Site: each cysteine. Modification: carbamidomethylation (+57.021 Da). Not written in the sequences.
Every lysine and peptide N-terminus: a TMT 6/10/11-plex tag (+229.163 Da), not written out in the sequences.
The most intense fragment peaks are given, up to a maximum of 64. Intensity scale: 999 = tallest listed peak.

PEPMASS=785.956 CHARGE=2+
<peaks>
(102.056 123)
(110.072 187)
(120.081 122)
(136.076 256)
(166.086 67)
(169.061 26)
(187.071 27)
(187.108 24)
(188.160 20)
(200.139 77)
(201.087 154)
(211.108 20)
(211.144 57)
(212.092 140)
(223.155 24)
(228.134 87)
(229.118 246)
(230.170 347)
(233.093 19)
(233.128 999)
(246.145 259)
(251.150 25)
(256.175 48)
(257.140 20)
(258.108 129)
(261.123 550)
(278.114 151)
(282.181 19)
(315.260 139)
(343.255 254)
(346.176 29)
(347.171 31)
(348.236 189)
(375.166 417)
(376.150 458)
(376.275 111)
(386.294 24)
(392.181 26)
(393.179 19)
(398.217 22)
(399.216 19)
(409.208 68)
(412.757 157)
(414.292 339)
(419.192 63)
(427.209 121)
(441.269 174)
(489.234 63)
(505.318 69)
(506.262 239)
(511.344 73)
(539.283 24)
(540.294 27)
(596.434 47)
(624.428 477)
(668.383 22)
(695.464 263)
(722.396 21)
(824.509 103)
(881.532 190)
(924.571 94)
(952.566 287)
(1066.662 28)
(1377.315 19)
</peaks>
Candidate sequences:
1. IAPLAEGALPYNL, 0.99
Formula: C71[13C]4H120N15[15N]O20; Bond coverage: 11 of 12; Source protein: Electrogenic aspartate/glutamate antiporter SLC25A12, mitochondrial (Slc25a12, Q8BH59); Protein's organism: Mus musculus; Observed mass: 1569.897 Da; Termini: one end was not made by the enzyme
Ions assigned: 624.43: b_4, 375.17: int PYN, 230.17: whole tag, 414.29: b_2, 952.57: b_8, 695.46: b_5, 246.15: y_2, 136.08: Imm-Y, 343.26: b_1, 229.12: y_2-NH3, 506.26: y_4, 881.53: b_7, 315.26: a_1, 258.11: int AEG, 102.06: Imm-E, 824.51: b_6, 924.57: a_8, 228.13: y_2-H2O, 511.34: b_3, 409.21: y_3, 489.23: y_4-NH3, 596.43: a_4, 392.18: y_3-NH3, 386.29: a_2, 539.28: int PLAEGA, 282.18: int APL

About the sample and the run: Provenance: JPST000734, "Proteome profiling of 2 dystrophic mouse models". In terms of species, the sample is from Mus musculus. Experimental condition: strain: C57BL/6 background; material: tibialis anterior muscle; health: mixed: healthy and Duchenne muscular dystrophy models; time: 16 weeks of age; multiplexed genotypes: wild type, mdx, mdx52 (3 mice each); fraction: IEF fraction 22. Digestion was done with trypsin. Instrument = Q Exactive; fragmentation = HCD.